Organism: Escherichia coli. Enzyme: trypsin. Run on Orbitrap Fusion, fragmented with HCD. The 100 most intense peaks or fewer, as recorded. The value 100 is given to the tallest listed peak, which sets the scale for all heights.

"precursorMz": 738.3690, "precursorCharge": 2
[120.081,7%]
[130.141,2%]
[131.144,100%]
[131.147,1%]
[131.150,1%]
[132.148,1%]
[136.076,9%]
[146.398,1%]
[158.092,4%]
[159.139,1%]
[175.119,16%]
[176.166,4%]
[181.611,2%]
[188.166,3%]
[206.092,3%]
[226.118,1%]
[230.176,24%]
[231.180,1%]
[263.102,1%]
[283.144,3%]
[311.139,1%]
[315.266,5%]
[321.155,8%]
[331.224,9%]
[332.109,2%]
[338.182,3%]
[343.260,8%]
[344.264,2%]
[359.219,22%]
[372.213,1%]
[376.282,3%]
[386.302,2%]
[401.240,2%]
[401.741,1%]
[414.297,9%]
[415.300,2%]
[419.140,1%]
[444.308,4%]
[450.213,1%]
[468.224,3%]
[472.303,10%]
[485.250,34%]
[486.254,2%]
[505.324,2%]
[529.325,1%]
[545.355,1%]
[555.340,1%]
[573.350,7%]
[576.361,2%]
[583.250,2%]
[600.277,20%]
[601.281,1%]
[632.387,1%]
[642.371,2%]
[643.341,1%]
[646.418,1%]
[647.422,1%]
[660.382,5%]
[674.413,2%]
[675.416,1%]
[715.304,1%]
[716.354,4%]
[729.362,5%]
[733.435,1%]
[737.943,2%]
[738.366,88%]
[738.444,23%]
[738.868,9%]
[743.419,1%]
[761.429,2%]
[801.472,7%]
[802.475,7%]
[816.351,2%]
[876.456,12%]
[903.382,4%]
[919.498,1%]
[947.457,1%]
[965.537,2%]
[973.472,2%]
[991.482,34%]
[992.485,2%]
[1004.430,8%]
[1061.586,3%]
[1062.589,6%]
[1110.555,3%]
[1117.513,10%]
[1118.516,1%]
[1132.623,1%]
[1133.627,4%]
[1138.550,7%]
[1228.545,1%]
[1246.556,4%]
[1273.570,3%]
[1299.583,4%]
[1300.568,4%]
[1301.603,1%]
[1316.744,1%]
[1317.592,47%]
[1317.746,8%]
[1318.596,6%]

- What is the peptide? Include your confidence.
  [+229.1629]-EITSTDDFYR
Posterior probability: 0.99

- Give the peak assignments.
  131.144 [reporter], 738.366 [precursor^2], 485.250 [y3], 991.482 [b7], 359.219 [b1], 600.277 [y4], 175.119 [y1], 876.456 [b6], 472.303 [b2], 1117.513 [y9], 136.076 [imm. Y], 331.224 [a1], 738.868 [precursor^2 M+1], 1004.430 [y8], 321.155 [y2-NH3], 573.350 [b3], 120.081 [imm. F], 1138.550 [b8], 729.362 [precursor-H2O^2], 660.382 [b4], 444.308 [a2], 903.382 [y7], 158.092 [y1-NH3], 283.144 [FY-CO internal], 338.182 [y2], 1110.555 [a8], 468.224 [y3-NH3], 130.141 [reporter], 761.429 [b5], 992.485 [b7 M+1], 642.371 [b4-H2O], 486.254 [y3 M+1], 973.472 [b7-H2O], 816.351 [y6], 583.250 [y4-NH3], 332.109 [TDD internal], 131.147 [reporter], 1301.603 [b9], 132.148 [reporter M+1], 1118.516 [y9 M+1], 419.140 [STDD internal], 743.419 [b5-H2O], 311.139 [FY internal], 131.150 [reporter], 715.304 [y5], 601.281 [y4 M+1], 263.102 [DF internal], 555.340 [b3-H2O], 545.355 [a3]

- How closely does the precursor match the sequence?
  Error +6.2 ppm vs. calculated m/z 738.3644.

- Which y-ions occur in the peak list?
  y1, y2, y3, y4, y5, y6, y7, y8 and y9.

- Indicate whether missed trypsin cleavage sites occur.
  None were missed.